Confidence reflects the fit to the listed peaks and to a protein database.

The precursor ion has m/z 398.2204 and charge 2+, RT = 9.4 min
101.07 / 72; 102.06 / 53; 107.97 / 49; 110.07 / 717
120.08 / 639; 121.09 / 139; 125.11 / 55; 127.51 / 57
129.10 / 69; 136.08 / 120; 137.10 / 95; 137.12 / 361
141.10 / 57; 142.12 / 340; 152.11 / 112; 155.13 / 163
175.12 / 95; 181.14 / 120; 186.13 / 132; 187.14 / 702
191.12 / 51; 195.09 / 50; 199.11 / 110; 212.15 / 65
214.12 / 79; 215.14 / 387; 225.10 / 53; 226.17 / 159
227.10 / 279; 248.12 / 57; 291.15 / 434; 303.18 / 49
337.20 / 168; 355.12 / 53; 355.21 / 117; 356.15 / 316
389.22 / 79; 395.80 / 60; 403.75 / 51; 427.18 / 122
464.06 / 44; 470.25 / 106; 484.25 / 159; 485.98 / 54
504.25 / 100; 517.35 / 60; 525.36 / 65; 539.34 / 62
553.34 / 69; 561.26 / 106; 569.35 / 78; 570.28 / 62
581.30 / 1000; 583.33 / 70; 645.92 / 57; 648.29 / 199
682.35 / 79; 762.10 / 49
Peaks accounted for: imm E = 102.06 | y1-H2O = 137.12 | y1 = 155.13 | a2 = 187.14 | b2 = 215.14 | y2 = 226.17 | y5++ = 291.15 | y3-H2O = 337.20 | y3 = 355.21 | int PEE = 356.15 | int PEEA = 427.18 | y4 = 484.25 | b5 = 570.28 | y5 = 581.30 | y6 = 682.35
Best match: ITPEEAK(+8.01)
Estimated confidence: 99%
Other contenders: none close
Elemental formula: C28[13C]6H58N6[15N]2O13; Source protein: Small ribosomal subunit protein eS4, X isoform (RPS4X, P62701); Residues: 114-120; Organism: Homo sapiens; Order taken from the database: none

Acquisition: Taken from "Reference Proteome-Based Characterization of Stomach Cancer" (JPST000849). Sample origin: Homo sapiens. Quantitative proteomic characterization of stomach (gastric) cancer cell lines using a SILAC-labelled reference proteome as an internal standard. Several gastric cancer cell lines (SNU-1, SNU-5, SNU-16, MKN-45, MKN-74) were analysed with replicates and peptide fractionation. Sample conditions: strain: SNU-16; material: cells; health: stomach cancer; fraction: fraction 6. The digest was prepared with trypsin. Instrument and fragmentation method: Q Exactive, HCD.